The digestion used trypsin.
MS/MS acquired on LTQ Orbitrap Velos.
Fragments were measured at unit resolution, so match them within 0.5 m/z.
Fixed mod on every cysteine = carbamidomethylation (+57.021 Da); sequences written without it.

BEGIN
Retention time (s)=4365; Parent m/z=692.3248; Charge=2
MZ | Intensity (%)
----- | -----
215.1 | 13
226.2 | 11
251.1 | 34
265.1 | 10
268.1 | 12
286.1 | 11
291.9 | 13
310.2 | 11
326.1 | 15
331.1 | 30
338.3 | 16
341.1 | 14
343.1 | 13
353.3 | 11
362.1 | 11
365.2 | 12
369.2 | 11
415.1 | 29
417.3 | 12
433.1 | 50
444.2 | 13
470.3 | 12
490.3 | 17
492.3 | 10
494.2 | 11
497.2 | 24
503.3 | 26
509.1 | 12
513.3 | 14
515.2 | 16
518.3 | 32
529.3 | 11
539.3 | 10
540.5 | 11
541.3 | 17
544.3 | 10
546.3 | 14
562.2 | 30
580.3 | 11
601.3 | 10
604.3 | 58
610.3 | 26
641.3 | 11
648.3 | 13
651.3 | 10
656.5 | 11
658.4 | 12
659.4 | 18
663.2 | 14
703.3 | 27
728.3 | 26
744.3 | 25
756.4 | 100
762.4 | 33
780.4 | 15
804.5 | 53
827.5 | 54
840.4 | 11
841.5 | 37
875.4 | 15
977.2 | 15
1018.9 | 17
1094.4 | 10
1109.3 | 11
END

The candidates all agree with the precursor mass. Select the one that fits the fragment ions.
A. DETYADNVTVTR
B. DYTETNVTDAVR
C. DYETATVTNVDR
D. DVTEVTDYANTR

Choice C, DYETATVTNVDR. Matched ions (b and y): 4 for A, 4 for B, 9 for C and 4 for D.

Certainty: high, 99%
Ions assigned: 503.3 (y4); 604.3 (y5); 703.3 (y6); 804.5 (y7); 875.4 (y8); 509.1 (b4); 580.3 (b5); 780.4 (b7); 1094.4 (b10); 562.2 (b5-H2O); 663.2 (b6-H2O); 762.4 (b7-H2O); 251.1 (a2)